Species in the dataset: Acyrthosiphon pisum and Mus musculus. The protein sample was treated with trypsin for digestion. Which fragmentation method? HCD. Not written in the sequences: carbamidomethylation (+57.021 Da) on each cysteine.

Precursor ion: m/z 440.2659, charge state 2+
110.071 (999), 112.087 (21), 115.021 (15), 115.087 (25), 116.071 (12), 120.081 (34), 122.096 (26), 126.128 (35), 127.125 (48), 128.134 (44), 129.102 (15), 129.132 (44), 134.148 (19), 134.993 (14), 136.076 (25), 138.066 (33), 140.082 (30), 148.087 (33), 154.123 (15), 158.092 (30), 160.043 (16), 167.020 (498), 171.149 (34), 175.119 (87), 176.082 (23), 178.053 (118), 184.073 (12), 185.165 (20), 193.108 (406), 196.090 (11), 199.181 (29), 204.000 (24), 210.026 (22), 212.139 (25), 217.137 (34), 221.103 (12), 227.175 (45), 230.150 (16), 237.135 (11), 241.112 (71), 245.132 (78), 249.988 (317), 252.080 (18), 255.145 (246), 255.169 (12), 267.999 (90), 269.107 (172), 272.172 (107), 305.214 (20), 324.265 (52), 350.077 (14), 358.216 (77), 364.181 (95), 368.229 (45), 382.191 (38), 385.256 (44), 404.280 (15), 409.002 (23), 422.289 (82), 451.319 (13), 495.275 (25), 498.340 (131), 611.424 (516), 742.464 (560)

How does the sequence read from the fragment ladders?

The precursor sits at m/z 440.2659 with charge 2+, so the neutral mass is 878.517 Da.

y ladder as read from the C-terminus, with water plus a proton (19.018) as the base:
y1 175.119: +156.101 = R
y2 272.172: +97.053 = P
y3 385.256: +113.084 = L/I
y4 498.340: +113.084 = L/I
y5 611.424: +113.084 = L/I
y6 742.464: +131.040 = M
Mass difference, last y ion to MH+: 137.06 = H

From the N-terminus, the b series, with one proton (1.007) as its origin:
b2 269.107: +268.100 = tentatively H + M, order unknown
b3 382.191: +113.084 = L/I
b4 495.275: +113.084 = L/I
Subtracting water and the last b ion from MH+: 366.24 = residues not identified by this step

Assigned peptide HMLLLPR, theoretical mass 878.516 Da. The mass differences alone cannot distinguish L from I.

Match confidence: very strong
Fragment annotation:
| m/z | ion |
|---|---|
| 110.071 | immonium H |
| 742.464 | y6 |
| 611.424 | y5 |
| 255.145 | y2-NH3 |
| 269.107 | b2 |
| 498.340 | y4 |
| 272.172 | y2 |
| 364.181 | b3-H2O |
| 175.119 | y1 |
| 245.132 | ML internal |
| 358.216 | MLL internal |
| 241.112 | a2 |
| 227.175 | LL internal |
| 368.229 | y3-NH3 |
| 385.256 | y3 |
| 382.191 | b3 |
| 217.137 | ML-CO internal |
| 158.092 | y1-NH3 |
| 199.181 | LL-CO internal |
| 495.275 | b4 |
| 112.087 | immonium R-NH3 |